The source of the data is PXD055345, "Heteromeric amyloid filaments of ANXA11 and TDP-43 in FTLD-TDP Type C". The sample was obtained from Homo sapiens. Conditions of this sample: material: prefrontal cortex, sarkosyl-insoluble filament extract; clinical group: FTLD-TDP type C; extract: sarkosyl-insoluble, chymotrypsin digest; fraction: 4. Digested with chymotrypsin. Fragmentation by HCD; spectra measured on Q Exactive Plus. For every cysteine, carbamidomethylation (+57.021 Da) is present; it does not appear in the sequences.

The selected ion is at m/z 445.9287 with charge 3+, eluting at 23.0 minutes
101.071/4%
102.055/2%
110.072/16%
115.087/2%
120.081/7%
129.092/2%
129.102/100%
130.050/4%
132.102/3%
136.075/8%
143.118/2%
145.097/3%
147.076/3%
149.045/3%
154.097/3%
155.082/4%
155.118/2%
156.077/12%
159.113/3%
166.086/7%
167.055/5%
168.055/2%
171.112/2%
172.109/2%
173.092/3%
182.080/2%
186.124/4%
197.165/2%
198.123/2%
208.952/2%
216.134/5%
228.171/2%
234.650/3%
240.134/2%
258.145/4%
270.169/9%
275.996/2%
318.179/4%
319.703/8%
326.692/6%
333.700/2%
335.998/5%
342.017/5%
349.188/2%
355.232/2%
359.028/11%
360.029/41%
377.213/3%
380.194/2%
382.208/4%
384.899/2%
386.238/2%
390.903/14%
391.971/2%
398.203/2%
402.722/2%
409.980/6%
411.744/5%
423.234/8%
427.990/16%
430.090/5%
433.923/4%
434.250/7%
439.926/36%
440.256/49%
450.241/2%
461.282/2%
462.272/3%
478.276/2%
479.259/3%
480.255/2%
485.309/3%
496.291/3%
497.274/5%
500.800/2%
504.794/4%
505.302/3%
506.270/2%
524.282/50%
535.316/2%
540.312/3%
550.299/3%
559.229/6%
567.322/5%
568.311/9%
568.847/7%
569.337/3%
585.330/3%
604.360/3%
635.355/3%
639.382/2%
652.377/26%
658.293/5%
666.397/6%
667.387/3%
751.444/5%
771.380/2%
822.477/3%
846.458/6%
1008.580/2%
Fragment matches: {"166.086": "y1 +F", "423.234": "y3 +TR", "524.282": "y4 +T", "652.377": "y5 +K", "326.692": "y5^2", "751.444": "y6 +V", "822.477": "y7 +A", "411.744": "y7^2", "461.282": "y8^2 +V", "1008.580": "y9 +S", "504.794": "y9^2", "568.847": "y10^2 +K", "604.360": "y11^2 +A", "585.330": "b6", "506.270": "y4-18", "635.355": "y5-17", "318.179": "y5-17^2", "398.203": "b4-17", "496.291": "b5-18", "497.274": "b5-17", "567.322": "b6-18", "568.311": "b6-17", "666.397": "b7-18", "333.700": "b7-18^2", "101.071": "a1", "172.109": "a2", "439.926": "prec-18^3", "440.256": "prec-17^3", "240.134": "internal SVA-18", "258.145": "internal SVA", "386.238": "internal AKSV", "120.081": "immonium F"}
Shortlist: {"QAKSVAVKTTRF": "almost certain, 99%"}
Molecular formula: C59H102N18O17
Error: -2.1 ppm
Share of listed intensity explained: 40%
Protein's organism: Homo sapiens
Residues the ladder does not order: T10-R11